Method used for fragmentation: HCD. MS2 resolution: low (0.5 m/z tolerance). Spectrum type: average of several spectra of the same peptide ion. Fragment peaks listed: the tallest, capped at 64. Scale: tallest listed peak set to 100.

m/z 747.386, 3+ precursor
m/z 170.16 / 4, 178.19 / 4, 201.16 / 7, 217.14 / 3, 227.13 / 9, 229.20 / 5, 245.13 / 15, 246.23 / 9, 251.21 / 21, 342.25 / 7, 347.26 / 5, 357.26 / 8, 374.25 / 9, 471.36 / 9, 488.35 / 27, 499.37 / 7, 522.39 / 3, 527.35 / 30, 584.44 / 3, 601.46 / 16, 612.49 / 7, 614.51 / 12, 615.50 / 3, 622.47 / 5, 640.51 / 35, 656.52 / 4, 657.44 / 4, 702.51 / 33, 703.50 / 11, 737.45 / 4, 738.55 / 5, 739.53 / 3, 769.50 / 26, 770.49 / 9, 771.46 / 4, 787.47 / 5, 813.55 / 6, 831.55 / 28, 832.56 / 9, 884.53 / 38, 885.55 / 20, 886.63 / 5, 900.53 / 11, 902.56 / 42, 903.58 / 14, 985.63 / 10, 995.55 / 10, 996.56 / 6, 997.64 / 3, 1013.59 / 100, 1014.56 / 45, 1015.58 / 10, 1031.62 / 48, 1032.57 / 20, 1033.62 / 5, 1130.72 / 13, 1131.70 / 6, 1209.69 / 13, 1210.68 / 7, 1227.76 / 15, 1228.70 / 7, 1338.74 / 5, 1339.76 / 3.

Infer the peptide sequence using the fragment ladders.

The precursor m/z of 747.386 at charge 3+ translates to a neutral mass of 2239.136 Da.

y ladder, starting at 19.018 for water plus a proton, read from the C-terminus:
y2 246.23: +227.21 = a gap that could be A + R, or K/Q + V, or L/I + N
y3 374.25: +128.02 = K/Q
y4 488.35: +114.10 = N
y5 601.46: +113.11 = L/I
y6 702.51: +101.05 = T
y7 831.55: +129.04 = E
y8 902.56: +71.01 = A
y9 1031.62: +129.06 = E
y10 1130.72: +99.10 = V
y11 1227.76: +97.04 = P
Difference between MH+ and the last y ion: 1012.38 = a stretch of undetermined residues

For the b series, read from the N-terminus and start from a proton (1.007):
b2 251.21: +250.20 = a gap that could be C + F, or C + M(+15.99), or H + L/I, or S + Y
b4 527.35: +276.14 = a gap that could be E + F, or E + M(+15.99), or L/I + Y
b5 640.51: +113.16 = L/I
b6 769.50: +128.99 = E
b7 884.53: +115.03 = D
b8 1013.59: +129.06 = E
b10 1209.69: +196.10 = a gap that could be P + V
b11 1338.74: +129.05 = E

These singly charged ions give only part of the sequence: <250.20><276.14>LEDEPVEAETLN(K/Q)<227.21>. L is written for L/I.

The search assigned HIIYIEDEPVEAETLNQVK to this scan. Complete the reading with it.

The gap of 250.20 is HI, calculated 250.143.
The gap of 276.14 is IY, calculated 276.147.
The gap of 227.21 is VK, calculated 227.163.
The peptide's calculated mass is 2239.137 Da.

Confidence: 0.99
Peak annotations: y2 at 246.23 | y3 at 374.25 | y4 at 488.35 | y5 at 601.46 | y6 at 702.51 | y7 at 831.55 | y8 at 902.56 | y9 at 1031.62 | y10 at 1130.72 | y11 at 1227.76 | y11^2+ at 614.51 | b2 at 251.21 | b4 at 527.35 | b5 at 640.51 | b6 at 769.50 | b7 at 884.53 | b8 at 1013.59 | b10 at 1209.69 | b11 at 1338.74 | y2-NH3 at 229.20 | y3-NH3 at 357.26 | y4-NH3 at 471.36 | y5-NH3 at 584.44 | y7-H2O at 813.55 | b5-H2O at 622.47 | a4 at 499.37 | a5 at 612.49 | a8 at 985.63 | y17^2+ or b8-H2O at 995.55 | y6 isotope at 703.50 | b6 isotope at 770.49 | y7 isotope at 832.56 | y8 isotope at 903.58 | b8 isotope at 1014.56 | y9 isotope at 1032.57 | y10 isotope at 1131.70 | y11 isotope at 1228.70